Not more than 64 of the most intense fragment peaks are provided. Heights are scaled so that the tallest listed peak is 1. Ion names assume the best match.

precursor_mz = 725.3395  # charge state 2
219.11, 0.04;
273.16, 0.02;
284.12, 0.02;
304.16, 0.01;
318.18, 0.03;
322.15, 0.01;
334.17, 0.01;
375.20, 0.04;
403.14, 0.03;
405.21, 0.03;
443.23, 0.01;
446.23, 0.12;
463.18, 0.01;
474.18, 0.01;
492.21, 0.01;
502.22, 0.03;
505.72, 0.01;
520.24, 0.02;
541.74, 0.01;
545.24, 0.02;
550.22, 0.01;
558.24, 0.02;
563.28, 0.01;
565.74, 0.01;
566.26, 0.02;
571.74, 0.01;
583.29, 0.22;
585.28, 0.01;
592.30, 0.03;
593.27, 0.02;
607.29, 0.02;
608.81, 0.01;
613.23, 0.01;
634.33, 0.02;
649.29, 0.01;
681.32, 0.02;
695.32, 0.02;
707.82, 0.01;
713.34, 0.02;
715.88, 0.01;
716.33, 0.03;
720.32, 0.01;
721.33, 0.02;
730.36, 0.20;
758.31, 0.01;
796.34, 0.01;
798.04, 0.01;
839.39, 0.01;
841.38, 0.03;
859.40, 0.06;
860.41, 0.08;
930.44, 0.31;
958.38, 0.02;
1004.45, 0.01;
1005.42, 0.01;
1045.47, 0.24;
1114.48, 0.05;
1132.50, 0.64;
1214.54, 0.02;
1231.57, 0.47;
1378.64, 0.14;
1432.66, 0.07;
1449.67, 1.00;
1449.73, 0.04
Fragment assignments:
304.16  y2 +ER
375.20  y3 +A
446.23  y4 +A
583.29  y5 +H
730.36  y6 +F
859.40  y7 +E
930.44  y8 +A
1045.47  y9 +D
1132.50  y10 +S
1231.57  y11 +V
1378.64  y12 +F
219.11  b2 +AF
318.18  b3 +V
405.21  b4 +S
520.24  b5 +D
720.32  b7 +AE
1004.45  b9 +FH
566.26  y5-NH3
713.34  y6-NH3
1114.48  y10-H2O
558.24  y10-NH3^2+
1214.54  y11-NH3
607.29  y11-H2O^2+
681.32  y12-NH3^2+
502.22  b5-H2O
716.33  prec-H2O^2+
1449.67  prec
334.17  int(FVS)
463.18  int(DAEF)
Best hit: AFVSDAEFHAAER (confidence 0.99)
Molecular formula: C64H92N18O21
Monoisotopic mass: 1448.6684 Da
Bonds covered: 11 of 12
From protein: Complement C3-like (LOC113065133, A0A6P6M5W1)
Position in protein: 158-170

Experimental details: Digestion enzyme: trypsin. Spectrometer: timsTOF Pro.